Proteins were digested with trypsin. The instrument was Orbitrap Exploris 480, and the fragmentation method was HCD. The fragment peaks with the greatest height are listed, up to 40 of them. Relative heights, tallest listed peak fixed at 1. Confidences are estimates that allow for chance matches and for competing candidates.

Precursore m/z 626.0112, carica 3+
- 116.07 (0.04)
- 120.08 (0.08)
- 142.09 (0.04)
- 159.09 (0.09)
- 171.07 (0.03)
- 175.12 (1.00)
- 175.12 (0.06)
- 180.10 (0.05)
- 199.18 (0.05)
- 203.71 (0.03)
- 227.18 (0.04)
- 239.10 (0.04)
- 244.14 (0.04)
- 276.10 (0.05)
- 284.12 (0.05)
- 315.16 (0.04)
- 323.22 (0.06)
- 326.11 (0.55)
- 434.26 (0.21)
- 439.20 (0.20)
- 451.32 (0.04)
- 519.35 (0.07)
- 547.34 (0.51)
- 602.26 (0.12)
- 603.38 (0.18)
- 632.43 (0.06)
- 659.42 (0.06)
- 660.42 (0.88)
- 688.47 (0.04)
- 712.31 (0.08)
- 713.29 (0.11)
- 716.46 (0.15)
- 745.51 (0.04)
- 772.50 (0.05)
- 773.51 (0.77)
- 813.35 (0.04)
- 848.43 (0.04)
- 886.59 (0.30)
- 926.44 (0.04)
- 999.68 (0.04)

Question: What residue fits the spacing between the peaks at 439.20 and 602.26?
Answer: The separation is 163.06, consistent with tyrosine (Y) at residue mass 163.06.

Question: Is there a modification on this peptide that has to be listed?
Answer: Yes. Modification entry: a TMTpro tag on the N-terminus, oxidation on M7 and trioxidation on C11.

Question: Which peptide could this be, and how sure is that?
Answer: [TMTpro]-ELLLLLM[Oxidation]QYLC[Trioxidation]R, 90%

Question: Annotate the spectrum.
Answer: 175.12 y1; 326.11 y2; 439.20 y3; 602.26 y4; 434.26 b1; 547.34 b2; 660.42 b3; 773.51 b4; 886.59 b5; 999.68 b6; 713.29 y5-NH3; 813.35 y6-CH4SO; 926.44 y7-CH4SO; 519.35 a2; 632.43 a3; 745.51 a4; 199.18 int(LL-CO); 227.18 int(LL); 276.10 int(M[Oxidation]Q)

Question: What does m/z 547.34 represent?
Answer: Ion b2 is the peak at m/z 547.34: the first 2 residues (EL), charge 1+.

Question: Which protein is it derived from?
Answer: Adipocyte enhancer-binding protein 1 (AEBP1, Q8IUX7), residues 633 to 644.

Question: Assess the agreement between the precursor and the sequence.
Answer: Theoretical m/z = 626.0130, thus error = -2.8 ppm.